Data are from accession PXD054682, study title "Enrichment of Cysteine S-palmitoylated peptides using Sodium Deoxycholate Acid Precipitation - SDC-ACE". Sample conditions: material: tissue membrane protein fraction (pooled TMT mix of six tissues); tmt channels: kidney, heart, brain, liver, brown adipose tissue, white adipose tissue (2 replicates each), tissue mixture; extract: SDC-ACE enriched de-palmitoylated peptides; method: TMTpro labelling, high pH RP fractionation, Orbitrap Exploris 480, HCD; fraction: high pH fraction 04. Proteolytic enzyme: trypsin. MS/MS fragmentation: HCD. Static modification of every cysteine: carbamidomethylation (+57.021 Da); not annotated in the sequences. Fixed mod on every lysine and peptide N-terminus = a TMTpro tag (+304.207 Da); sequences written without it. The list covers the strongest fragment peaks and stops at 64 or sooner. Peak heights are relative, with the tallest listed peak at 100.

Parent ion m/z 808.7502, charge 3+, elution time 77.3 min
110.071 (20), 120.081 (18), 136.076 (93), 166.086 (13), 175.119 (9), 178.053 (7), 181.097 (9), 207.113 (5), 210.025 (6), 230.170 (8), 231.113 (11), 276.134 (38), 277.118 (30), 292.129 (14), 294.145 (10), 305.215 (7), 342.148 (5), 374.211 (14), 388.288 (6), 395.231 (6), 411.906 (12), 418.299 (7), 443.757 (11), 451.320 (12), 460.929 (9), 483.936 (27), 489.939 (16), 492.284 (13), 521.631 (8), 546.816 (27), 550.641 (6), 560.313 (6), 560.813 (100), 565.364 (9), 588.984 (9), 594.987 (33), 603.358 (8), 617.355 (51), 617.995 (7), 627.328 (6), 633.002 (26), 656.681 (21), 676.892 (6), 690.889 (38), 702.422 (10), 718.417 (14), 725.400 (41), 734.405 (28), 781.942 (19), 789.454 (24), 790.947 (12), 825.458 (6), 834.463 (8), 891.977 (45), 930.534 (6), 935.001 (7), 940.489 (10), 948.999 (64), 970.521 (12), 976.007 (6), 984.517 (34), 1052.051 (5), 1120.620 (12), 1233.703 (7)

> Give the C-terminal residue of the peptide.
Residue: phenylalanine (F).

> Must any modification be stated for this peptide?
No.

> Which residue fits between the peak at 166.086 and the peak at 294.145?
That is a gap of 128.059, so it matches glutamine (Q) (residue mass 128.059).

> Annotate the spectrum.
166.086 (y1) | 294.145 (y2) | 718.417 (b3) | 789.454 (b4) | 395.231 (b4²⁺) | 443.757 (b5²⁺) | 492.284 (b6²⁺) | 1120.620 (b7) | 560.813 (b7²⁺) | 1233.703 (b8) | 617.355 (b8²⁺) | 690.889 (b9²⁺) | 734.405 (b10²⁺) | 790.947 (b11²⁺) | 834.463 (b12²⁺) | 891.977 (b13²⁺) | 948.999 (b14²⁺) | 984.517 (b15²⁺) | 276.134 (y2-H2O) | 277.118 (y2-NH3) | 725.400 (b10-H2O²⁺) | 781.942 (b11-H2O²⁺) | 825.458 (b12-H2O²⁺) | 940.489 (b14-NH3²⁺) | 976.007 (b15-NH3²⁺) | 292.129 (YQ internal) | 110.071 (immonium H) | 120.081 (immonium F) | 136.076 (immonium Y) | 305.215 (intact tag)

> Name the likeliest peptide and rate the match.
RQEAPPHIFSISDNAYQF (confidence 0.99)

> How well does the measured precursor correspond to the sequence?
Since the calculated m/z is 808.7471, the error works out to +3.8 ppm.